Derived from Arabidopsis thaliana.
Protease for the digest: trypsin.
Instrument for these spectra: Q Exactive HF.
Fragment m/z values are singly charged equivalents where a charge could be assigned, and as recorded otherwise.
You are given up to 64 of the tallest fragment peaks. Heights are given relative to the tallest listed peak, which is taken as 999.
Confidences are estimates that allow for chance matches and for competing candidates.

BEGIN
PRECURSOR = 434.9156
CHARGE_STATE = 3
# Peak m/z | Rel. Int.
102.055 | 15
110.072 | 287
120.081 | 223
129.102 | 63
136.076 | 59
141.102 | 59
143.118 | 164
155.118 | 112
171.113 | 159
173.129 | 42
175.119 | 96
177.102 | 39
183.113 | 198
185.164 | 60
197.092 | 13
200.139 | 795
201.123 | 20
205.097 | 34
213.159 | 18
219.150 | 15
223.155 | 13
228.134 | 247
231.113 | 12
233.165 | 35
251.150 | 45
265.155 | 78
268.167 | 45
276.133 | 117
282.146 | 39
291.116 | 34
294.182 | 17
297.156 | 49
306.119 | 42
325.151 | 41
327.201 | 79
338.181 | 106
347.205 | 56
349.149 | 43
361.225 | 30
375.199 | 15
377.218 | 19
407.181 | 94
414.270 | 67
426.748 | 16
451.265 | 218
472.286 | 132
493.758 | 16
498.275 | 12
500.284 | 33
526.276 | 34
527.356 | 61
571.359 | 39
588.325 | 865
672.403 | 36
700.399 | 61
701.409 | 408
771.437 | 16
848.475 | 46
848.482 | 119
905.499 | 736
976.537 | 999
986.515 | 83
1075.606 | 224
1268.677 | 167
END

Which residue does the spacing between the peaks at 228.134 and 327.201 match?
The residue matching the gap of 99.067 is valine (V), residue mass 99.068.

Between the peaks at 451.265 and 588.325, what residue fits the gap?
The separation is 137.060, consistent with histidine (H) at residue mass 137.059.

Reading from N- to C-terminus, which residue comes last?
Arginine, symbol R.

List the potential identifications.
1. NLVAGFIHIYR 99%

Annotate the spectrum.
ion	m/z
immonium H	110.07
immonium F	120.08
immonium Y	136.08
internal-VA-CO	143.12
internal-VA	171.11
y1	175.12
internal-GF-CO	177.10
internal-LV-CO	185.16
a2	200.14
internal-GF	205.10
internal-LV	213.16
internal-IH-CO	223.16
b2	228.13
internal-IH	251.15
internal-AGF	276.13
b3	327.20
y2	338.18
internal-VAGF	375.20
y3	451.27
y4	588.33
y5	701.41
y6	848.48
y7	905.50
y8	976.54
y9	1075.61

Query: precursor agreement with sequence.
The calculated m/z comes out at 434.9154, for an error of +0.4 ppm.

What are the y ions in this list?
y1, y2, y3, y4, y5, y6, y7, y8 and y9.